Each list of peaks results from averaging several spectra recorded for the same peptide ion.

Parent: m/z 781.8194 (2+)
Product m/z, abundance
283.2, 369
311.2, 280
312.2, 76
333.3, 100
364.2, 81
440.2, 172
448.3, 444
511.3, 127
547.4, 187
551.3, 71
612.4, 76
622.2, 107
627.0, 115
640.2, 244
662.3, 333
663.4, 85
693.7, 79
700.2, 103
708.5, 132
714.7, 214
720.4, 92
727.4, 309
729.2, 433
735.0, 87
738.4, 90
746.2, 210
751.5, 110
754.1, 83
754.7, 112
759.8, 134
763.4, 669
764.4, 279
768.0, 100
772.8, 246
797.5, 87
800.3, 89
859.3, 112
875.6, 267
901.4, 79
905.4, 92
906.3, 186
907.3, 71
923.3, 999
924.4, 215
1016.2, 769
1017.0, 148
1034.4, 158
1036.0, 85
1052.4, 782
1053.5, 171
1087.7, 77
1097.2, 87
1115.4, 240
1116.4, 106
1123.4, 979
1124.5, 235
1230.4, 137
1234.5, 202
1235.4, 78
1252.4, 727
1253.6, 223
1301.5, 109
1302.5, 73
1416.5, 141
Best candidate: FYEAEC[+57.0215]TDVDADK (confidence 99%)
Intensity explained: 78%
Bonds covered: 12 of 12
From protein: Probable NADH-ubiquinone oxidoreductase C3A11.07, mitochondrial (SPAC3A11.07, O14121)
Order not fixed by the main ion series: none
Peak annotations:
* 333.3 = y3
* 448.3 = y4
* 547.4 = y5
* 662.3 = y6
* 763.4 = y7
* 923.3 = y8
* 1052.4 = y9
* 1123.4 = y10
* 1252.4 = y11
* 627.0 = y11++
* 708.5 = y12++
* 311.2 = b2
* 440.2 = b3
* 511.3 = b4
* 640.2 = b5
* 800.3 = b6
* 901.4 = b7
* 1016.2 = b8
* 1115.4 = b9
* 1230.4 = b10
* 1301.5 = b11
* 1416.5 = b12
* 746.2 = y7-NH3
* 905.4 = y8-H2O
* 906.3 = y8-NH3
* 1034.4 = y9-H2O
* 1234.5 = y11-H2O
* 622.2 = b5-H2O
* 283.2 = a2
* 612.4 = a5
* 772.8 = parent-H2O++
* 663.4 = y6 13C
* 764.4 = y7 13C
* 907.3 = y8-NH3 13C
* 924.4 = y8 13C
* 1053.5 = y9 13C
* 1116.4 = b9 13C
* 1124.5 = y10 13C
* 1253.6 = y11 13C
* 1302.5 = b11 13C

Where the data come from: Sampled organism(s): Schizosaccharomyces pombe. Fragmentation used: CID. Fragment tolerance: 0.5 m/z.